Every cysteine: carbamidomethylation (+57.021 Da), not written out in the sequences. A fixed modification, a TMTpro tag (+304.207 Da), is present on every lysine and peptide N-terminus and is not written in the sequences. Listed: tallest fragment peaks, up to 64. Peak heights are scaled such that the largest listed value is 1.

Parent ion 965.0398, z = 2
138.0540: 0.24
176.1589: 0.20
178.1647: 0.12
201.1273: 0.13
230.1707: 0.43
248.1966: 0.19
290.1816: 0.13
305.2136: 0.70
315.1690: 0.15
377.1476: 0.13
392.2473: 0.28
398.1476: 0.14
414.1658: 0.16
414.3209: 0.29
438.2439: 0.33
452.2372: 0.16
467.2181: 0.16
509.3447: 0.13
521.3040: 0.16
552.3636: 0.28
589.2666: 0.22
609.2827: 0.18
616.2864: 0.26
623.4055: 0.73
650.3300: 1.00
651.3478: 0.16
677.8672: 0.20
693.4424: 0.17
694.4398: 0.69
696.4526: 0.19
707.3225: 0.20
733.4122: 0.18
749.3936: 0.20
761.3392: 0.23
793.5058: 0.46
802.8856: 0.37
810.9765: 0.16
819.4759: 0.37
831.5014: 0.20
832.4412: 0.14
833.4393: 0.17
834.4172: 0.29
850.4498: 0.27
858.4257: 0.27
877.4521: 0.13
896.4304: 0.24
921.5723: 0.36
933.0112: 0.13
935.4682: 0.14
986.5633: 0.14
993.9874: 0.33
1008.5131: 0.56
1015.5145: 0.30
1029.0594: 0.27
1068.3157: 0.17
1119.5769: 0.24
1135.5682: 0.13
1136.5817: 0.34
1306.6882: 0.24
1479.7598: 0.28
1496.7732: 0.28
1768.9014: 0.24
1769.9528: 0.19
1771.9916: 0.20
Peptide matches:
- SEEVTASQVAATK (99%)
Modified residues: only the fixed ones
Molecular formula: C70[13C]14H143N17[15N]4O29
Error: -3.2 ppm
Cleavages seen: 9 of 12
Source protein: Plectin (PLEC, Q15149)
Location: 2749-2761
Species: Homo sapiens
Observed mass: 1928.065 Da
Specificity: one end was not made by the enzyme
Explained peaks: 305.2136 [tag ion]; 392.2473 [b1]; 552.3636 [y2]; 623.4055 [y3]; 650.3300 [b3]; 694.4398 [y4]; 749.3936 [b4]; 793.5058 [y5]; 832.4412 [b5-H2O]; 850.4498 [b5]; 921.5723 [y6]; 1008.5131 [b7]; 1136.5817 [b8]; 1306.6882 [b10]

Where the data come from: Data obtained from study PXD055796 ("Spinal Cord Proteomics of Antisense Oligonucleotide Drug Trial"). Organism: Homo sapiens. Sample conditions: run type: fraction series; material: spinal cord tissue; extract: high-pH reversed-phase peptide fraction; fraction: 62. Enzymatic digestion was performed using trypsin. Spectra from Orbitrap Astral, fragmentation method HCD.